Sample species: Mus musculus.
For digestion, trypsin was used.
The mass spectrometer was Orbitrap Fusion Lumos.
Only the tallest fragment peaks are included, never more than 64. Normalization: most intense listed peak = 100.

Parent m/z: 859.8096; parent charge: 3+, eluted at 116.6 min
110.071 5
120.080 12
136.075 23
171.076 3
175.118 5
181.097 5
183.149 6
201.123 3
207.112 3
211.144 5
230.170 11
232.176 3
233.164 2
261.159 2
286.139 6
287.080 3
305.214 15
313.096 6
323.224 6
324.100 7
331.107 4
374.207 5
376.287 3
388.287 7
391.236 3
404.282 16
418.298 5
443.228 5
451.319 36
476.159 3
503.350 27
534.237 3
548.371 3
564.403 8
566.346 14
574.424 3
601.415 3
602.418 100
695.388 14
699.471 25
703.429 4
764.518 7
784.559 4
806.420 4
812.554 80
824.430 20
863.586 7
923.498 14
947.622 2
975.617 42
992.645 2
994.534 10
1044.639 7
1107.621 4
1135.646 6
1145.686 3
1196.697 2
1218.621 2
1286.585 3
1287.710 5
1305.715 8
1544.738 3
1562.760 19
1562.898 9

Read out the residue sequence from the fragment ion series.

Precursor m/z 859.8096 at 3+ works out to 2576.407 Da neutral mass.

Reading from the C-terminal end, the y series starts at water plus a proton (19.018):
y1 451.319: +432.301 = K(+304.21)
y2 566.346: +115.027 = D
y3 695.388: +129.042 = E
y4 824.430: +129.042 = E
y5 923.498: +99.068 = V
y6 994.534: +71.036 = A
y7 1107.621: +113.087 = L/I
What is left from the last y ion to MH+: 1469.79 = a gap (residues unknown)

Stepping through the b ions from the N-terminus, beginning from a proton (1.007):
b1 404.282: +403.275 = V with the terminal +304.21
b2 503.350: +99.068 = V
b3 602.418: +99.068 = V
b4 699.471: +97.053 = P
b5 812.554: +113.083 = L/I
b6 975.617: +163.063 = Y
b7 1135.646: +160.029 = C(+57.02)

The complement of y 1107.621 lies 335.15 from b 1135.646: a gap (residues unknown)

These singly charged ions give only part of the sequence: (tmtpro)-VVVPLYC(cam)(335.15 Da)LAVEEDK(tmtpro). Mass does not tell L from I, so L stands for either.

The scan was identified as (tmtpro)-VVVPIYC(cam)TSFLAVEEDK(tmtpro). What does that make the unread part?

Gap 335.15 -> TSF (335.148)
Total: 2576.406 Da calculated, 2576.407 Da from the precursor.

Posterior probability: 0.99
What each peak is:
mz,ion
120.080,immonium F
136.075,immonium Y
183.149,int PI-CO
211.144,int PI
233.164,int FL-CO
261.159,int FL
305.214,whole tag
324.100,int YC(cam)
374.207,int PIY
376.287,a1
404.282,b1
451.319,y1
503.350,b2
534.237,int PIYC(cam)
566.346,y2
574.424,a3
602.418,b3
695.388,y3
699.471,b4
784.559,a5
806.420,y4-H2O
812.554,b5
824.430,y4
923.498,y5
947.622,a6
975.617,b6
994.534,y6
1107.621,y7
1135.646,b7
1305.715,b9-H2O